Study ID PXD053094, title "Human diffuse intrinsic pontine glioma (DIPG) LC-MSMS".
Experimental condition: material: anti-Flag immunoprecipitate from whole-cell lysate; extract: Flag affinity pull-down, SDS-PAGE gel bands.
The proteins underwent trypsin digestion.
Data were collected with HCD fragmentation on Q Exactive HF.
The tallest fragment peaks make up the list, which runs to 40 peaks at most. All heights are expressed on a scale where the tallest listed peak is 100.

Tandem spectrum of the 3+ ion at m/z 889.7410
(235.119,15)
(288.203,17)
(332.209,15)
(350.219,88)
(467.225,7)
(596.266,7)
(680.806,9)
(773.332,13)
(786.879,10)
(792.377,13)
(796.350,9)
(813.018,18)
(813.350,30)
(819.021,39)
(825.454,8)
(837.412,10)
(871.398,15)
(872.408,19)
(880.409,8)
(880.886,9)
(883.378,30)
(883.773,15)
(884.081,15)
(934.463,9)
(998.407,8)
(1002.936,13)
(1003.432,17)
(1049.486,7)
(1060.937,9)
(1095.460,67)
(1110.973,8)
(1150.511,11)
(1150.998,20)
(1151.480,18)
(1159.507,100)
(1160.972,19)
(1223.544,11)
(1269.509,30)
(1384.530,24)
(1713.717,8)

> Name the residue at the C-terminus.
Arginine, R.

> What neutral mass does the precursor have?
2666.201 Da, obtained as 3 × (m/z − 1.00728).

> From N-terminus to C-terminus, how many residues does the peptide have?
22 residues.

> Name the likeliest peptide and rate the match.
#1 LVHPTDKYSNKDC(pam)PDSAEEYER (confidence 0.90)

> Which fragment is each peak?
mz,ion
467.225,y_3+ +YER
596.266,y_4+ +E
796.350,y_6+ +AE
883.378,y_7+ +S
998.407,y_8+ +D
1095.460,y_9+ +P
1269.509,y_10+ +C(pam)
1384.530,y_11+ +D
1713.717,y_14+ +SNK
1002.936,y_16++ +KY
1110.973,y_18++ +TD
1159.507,y_19++ +P
773.332,y_19+++
819.021,y_20+++ +H
350.219,b_3+ +LVH
786.879,b_13++
332.209,b_3-H2O+
235.119,HP internal
1003.432,y_16++ isotope